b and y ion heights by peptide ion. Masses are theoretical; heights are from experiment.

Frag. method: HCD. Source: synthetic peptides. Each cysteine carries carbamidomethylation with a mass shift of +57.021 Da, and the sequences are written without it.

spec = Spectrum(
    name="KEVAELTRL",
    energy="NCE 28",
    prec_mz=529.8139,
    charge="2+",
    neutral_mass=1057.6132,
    peaks={
    132.102: (0.8, "y1"),
    258.145: (8.8, "b2"),
    288.203: (2.3, "y2"),
    357.213: (15.8, "b3"),
    389.251: (6.6, "y3"),
    401.245: (0.8, "y7 2+"),
    428.250: (6.1, "b4"),
    464.267: (10.1, "b8 2+"),
    502.335: (14.4, "y4"),
    557.293: (5.9, "b5"),
    631.377: (22.7, "y5"),
    670.377: (3.8, "b6"),
    702.414: (54.4, "y6"),
    771.425: (1.6, "b7"),
    801.483: (100.0, "y7"),
    930.525: (84.6, "y8")
}
)

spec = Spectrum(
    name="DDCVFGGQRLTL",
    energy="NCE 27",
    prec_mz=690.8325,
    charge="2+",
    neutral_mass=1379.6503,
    peaks={
    132.102: (4.3, "y1"),
    231.061: (6.3, "b2"),
    233.150: (16.5, "y2"),
    346.234: (1.6, "y3"),
    391.092: (70.5, "b3"),
    446.256: (1.2, "y8 2+"),
    490.160: (24.4, "b4"),
    502.335: (9.5, "y4"),
    518.219: (7.4, "b9 2+"),
    574.761: (1.9, "b10 2+"),
    575.805: (4.6, "y10 2+"),
    625.285: (4.6, "b11 2+"),
    630.393: (4.3, "y5"),
    637.229: (7.3, "b5"),
    687.415: (15.7, "y6"),
    694.250: (1.7, "b6"),
    744.436: (72.0, "y7"),
    751.272: (0.9, "b7"),
    879.330: (0.7, "b8"),
    891.505: (100.0, "y8"),
    990.573: (16.2, "y9"),
    1035.431: (5.8, "b9"),
    1148.515: (7.5, "b10"),
    1150.604: (2.0, "y10"),
    1249.563: (1.3, "b11")
}
)

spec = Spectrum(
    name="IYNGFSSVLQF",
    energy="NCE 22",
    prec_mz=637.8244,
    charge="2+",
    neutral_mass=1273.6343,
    peaks={
    166.086: (100.0, "y1"),
    277.155: (18.0, "b2"),
    294.145: (77.7, "y2"),
    391.198: (9.1, "b3"),
    407.229: (31.0, "y3"),
    595.287: (20.3, "b5"),
    680.361: (15.7, "y6"),
    682.320: (8.0, "b6"),
    868.420: (67.3, "b8"),
    981.504: (32.4, "b9"),
    998.494: (15.4, "y9"),
    1109.563: (38.2, "b10")
}
)

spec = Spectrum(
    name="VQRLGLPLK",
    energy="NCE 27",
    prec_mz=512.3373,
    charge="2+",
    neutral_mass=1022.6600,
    peaks={
    147.113: (64.9, "y1"),
    228.134: (5.4, "b2"),
    260.197: (5.5, "y2"),
    320.723: (0.9, "y6 2+"),
    334.216: (7.4, "b6 2+"),
    357.250: (68.1, "y3"),
    382.742: (56.8, "b7 2+"),
    384.235: (6.4, "b3"),
    398.774: (1.1, "y7 2+"),
    439.285: (7.1, "b8 2+"),
    462.803: (9.7, "y8 2+"),
    470.334: (3.1, "y4"),
    497.319: (3.3, "b4"),
    527.355: (4.6, "y5"),
    554.341: (6.1, "b5"),
    640.439: (7.7, "y6"),
    667.425: (100.0, "b6"),
    764.478: (2.4, "b7"),
    796.540: (5.3, "y7"),
    877.562: (58.2, "b8"),
    924.599: (2.1, "y8")
}
)

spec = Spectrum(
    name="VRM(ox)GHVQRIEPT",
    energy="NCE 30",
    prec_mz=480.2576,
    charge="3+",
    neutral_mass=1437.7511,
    peaks={
    217.118: (83.3, "y2"),
    256.177: (1.4, "b2"),
    299.150: (38.8, "b5 2+"),
    346.161: (1.5, "y3"),
    348.684: (7.2, "b6 2+"),
    372.206: (0.7, "y6 2+"),
    403.212: (1.5, "b3"),
    421.740: (4.0, "y7 2+"),
    490.270: (3.0, "y8 2+"),
    490.764: (14.2, "b8 2+"),
    518.780: (1.4, "y9 2+"),
    547.306: (4.8, "b9 2+"),
    592.298: (1.4, "y10 2+"),
    597.293: (27.3, "b5"),
    611.827: (100.0, "b10 2+"),
    615.346: (7.4, "y5"),
    660.354: (1.0, "b11 2+"),
    670.349: (2.8, "y11 2+"),
    696.361: (1.5, "b6"),
    743.405: (32.3, "y6"),
    842.473: (20.2, "y7")
}
)

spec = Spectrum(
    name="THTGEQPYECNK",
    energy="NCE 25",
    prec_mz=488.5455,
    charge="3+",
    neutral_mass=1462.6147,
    peaks={
    147.113: (1.8, "y1"),
    239.114: (13.1, "b2"),
    261.156: (3.4, "y2"),
    263.616: (6.1, "b5 2+"),
    275.618: (1.5, "y4 2+"),
    327.646: (13.9, "b6 2+"),
    340.162: (4.3, "b3"),
    357.150: (0.5, "y5 2+"),
    376.172: (7.4, "b7 2+"),
    397.183: (5.1, "b4"),
    405.676: (100.0, "y6 2+"),
    421.186: (15.2, "y3"),
    457.704: (1.4, "b8 2+"),
    526.226: (41.4, "b5"),
    550.229: (43.7, "y4"),
    654.284: (56.5, "b6"),
    713.292: (29.8, "y5"),
    810.345: (81.7, "y6"),
    914.400: (0.4, "b8")
}
)

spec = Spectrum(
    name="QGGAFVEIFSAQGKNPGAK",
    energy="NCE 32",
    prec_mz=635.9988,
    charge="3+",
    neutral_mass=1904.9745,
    peaks={
    147.113: (78.6, "y1"),
    186.087: (19.9, "b2"),
    314.146: (13.1, "b4"),
    372.224: (57.9, "y4"),
    479.259: (44.0, "y10 2+"),
    486.267: (35.9, "y5"),
    552.793: (56.4, "y11 2+"),
    560.283: (11.2, "b6"),
    609.336: (69.1, "y12 2+"),
    673.857: (100.0, "y13 2+"),
    723.391: (56.6, "y14 2+"),
    796.925: (21.7, "y15 2+"),
    799.442: (36.0, "y8"),
    832.444: (27.6, "y16 2+"),
    860.954: (16.8, "y17 2+"),
    870.479: (35.0, "y9"),
    889.465: (26.3, "y18 2+"),
    957.511: (74.2, "y10"),
    1104.580: (45.8, "y11")
}
)

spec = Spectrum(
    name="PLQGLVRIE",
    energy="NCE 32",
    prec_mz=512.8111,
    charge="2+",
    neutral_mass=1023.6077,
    peaks={
    148.060: (2.0, "y1"),
    211.144: (27.2, "b2"),
    261.145: (1.8, "y2"),
    315.203: (0.3, "y5 2+"),
    339.203: (13.7, "b3"),
    382.742: (4.4, "b7 2+"),
    396.224: (2.8, "b4"),
    407.743: (2.0, "y7 2+"),
    417.246: (7.6, "y3"),
    439.285: (1.2, "b8 2+"),
    464.285: (1.9, "y8 2+"),
    509.308: (1.5, "b5"),
    516.314: (12.3, "y4"),
    608.377: (0.7, "b6"),
    629.398: (7.0, "y5"),
    686.420: (68.7, "y6"),
    764.478: (1.0, "b7"),
    814.478: (100.0, "y7"),
    927.562: (35.0, "y8")
}
)

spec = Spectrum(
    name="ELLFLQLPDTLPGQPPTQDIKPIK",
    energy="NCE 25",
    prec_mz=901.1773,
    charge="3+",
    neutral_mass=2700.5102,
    peaks={
    147.113: (1.4, "y1"),
    243.134: (27.5, "b2"),
    356.218: (25.2, "b3"),
    357.250: (8.0, "y3"),
    485.345: (2.3, "y4"),
    503.286: (18.5, "b4"),
    520.311: (1.0, "y9 2+"),
    568.837: (42.1, "y10 2+"),
    616.370: (11.6, "b5"),
    661.377: (0.7, "y12 2+"),
    709.904: (31.8, "y13 2+"),
    713.456: (1.1, "y6"),
    744.429: (14.5, "b6"),
    766.446: (1.9, "y14 2+"),
    816.970: (2.9, "y15 2+"),
    841.514: (0.9, "y7"),
    857.513: (20.1, "b7"),
    923.009: (100.0, "y17 2+"),
    979.552: (31.2, "y18 2+"),
    1039.615: (3.8, "y9"),
    1043.581: (29.1, "y19 2+"),
    1100.123: (21.3, "y20 2+"),
    1136.667: (27.5, "y10"),
    1170.641: (3.0, "b10"),
    1173.657: (15.9, "y21 2+"),
    1230.199: (5.2, "y22 2+"),
    1283.725: (3.9, "b11"),
    1321.747: (1.3, "y12"),
    1418.800: (14.3, "y13"),
    1565.857: (1.9, "b14")
}
)

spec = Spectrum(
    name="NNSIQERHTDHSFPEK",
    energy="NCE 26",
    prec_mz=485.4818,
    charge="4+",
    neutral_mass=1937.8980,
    peaks={
    147.113: (14.8, "y1"),
    229.093: (10.0, "b2"),
    276.155: (2.4, "y2"),
    316.125: (2.6, "b3"),
    372.687: (6.0, "y6 2+"),
    373.208: (17.3, "y3"),
    418.539: (3.8, "y10 3+"),
    430.201: (2.6, "y7 2+"),
    504.239: (18.9, "y12 3+"),
    520.277: (3.4, "y4"),
    541.934: (40.5, "y13 3+"),
    570.945: (100.0, "y14 3+"),
    598.271: (5.7, "b15 3+"),
    598.276: (5.7, "b10 2+"),
    607.309: (4.0, "y5"),
    608.959: (50.7, "y15 3+"),
    627.305: (5.9, "y10 2+"),
    691.826: (4.2, "y11 2+"),
    744.367: (5.2, "y6"),
    755.855: (2.8, "y12 2+"),
    783.856: (3.8, "b13 2+"),
    812.397: (25.0, "y13 2+")
}
)

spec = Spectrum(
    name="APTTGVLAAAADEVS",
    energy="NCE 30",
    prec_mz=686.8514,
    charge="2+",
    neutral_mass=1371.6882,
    peaks={
    106.050: (9.7, "y1"),
    169.097: (5.8, "b2"),
    205.118: (52.5, "y2"),
    270.145: (4.9, "b3"),
    371.193: (4.3, "b4"),
    527.282: (45.2, "b6"),
    640.366: (60.3, "b7"),
    711.404: (81.8, "b8"),
    782.441: (100.0, "b9"),
    853.478: (85.8, "b10"),
    924.515: (33.4, "b11"),
    1039.542: (74.7, "b12"),
    1168.584: (73.4, "b13")
}
)

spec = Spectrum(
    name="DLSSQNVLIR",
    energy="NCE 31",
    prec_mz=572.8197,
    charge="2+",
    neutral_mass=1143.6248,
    peaks={
    175.119: (16.6, "y1"),
    229.118: (33.5, "b2"),
    288.203: (12.4, "y2"),
    316.150: (7.4, "b3"),
    371.732: (2.8, "y6 2+"),
    401.287: (24.0, "y3"),
    415.248: (1.7, "y7 2+"),
    458.764: (1.9, "y8 2+"),
    500.355: (10.1, "y4"),
    614.398: (30.4, "y5"),
    645.284: (0.6, "b6"),
    742.457: (22.4, "y6"),
    744.352: (2.0, "b7"),
    829.489: (43.6, "y7"),
    857.436: (0.6, "b8"),
    916.521: (100.0, "y8")
}
)